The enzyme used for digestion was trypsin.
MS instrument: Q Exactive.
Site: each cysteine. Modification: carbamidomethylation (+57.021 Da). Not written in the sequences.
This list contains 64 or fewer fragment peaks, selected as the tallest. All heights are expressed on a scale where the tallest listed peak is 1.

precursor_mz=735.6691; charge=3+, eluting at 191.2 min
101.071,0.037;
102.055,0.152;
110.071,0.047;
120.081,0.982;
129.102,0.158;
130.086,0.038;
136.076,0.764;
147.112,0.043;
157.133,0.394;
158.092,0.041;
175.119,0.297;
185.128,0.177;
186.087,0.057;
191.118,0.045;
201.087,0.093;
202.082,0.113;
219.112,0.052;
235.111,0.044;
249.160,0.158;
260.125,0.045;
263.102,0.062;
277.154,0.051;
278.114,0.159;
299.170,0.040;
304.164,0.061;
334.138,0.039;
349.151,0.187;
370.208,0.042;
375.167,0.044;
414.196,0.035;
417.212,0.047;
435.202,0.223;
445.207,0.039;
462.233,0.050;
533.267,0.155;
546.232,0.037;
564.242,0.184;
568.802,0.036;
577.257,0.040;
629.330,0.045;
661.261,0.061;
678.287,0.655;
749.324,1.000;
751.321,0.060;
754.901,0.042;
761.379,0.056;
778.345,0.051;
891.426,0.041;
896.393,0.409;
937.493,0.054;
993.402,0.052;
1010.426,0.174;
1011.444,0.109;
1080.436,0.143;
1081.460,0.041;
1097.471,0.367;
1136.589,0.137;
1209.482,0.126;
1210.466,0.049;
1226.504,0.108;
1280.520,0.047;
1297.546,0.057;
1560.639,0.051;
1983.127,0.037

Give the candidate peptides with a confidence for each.
ALYNALDFAESNFANEMER
Reliability: 99%

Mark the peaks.
immonium E 102.055 | immonium F 120.081 | immonium Y 136.076 | a(2) 157.133 | y(1)-NH3 158.092 | y(1) 175.119 | b(2) 185.128 | int(NA) 186.087 | int(FA-CO) 191.118 | int(AE) 201.087 | int(SN) 202.082 | int(FA) 219.112 | int(LY-CO) 249.160 | int(DF) 263.102 | int(LY) 277.154 | int(YN) 278.114 | int(NAL) 299.170 | y(2) 304.164 | int(DFA) 334.138 | int(YNA) 349.151 | y(6)²⁺ 375.167 | int(NALD) 414.196 | y(3) 435.202 | b(4)-NH3 445.207 | b(4) 462.233 | b(5) 533.267 | y(4)-H2O 546.232 | y(4) 564.242 | b(6)-NH3 629.330 | y(5)-NH3 661.261 | y(5) 678.287 | y(6) 749.324 | b(7) 761.379 | b(8)-NH3 891.426 | y(7) 896.393 | y(8)-NH3 993.402 | y(8) 1010.426 | y(9)-NH3 1080.436 | y(9) 1097.471 | y(10)-NH3 1209.482 | y(10) 1226.504 | y(11)-NH3 1280.520 | y(11) 1297.546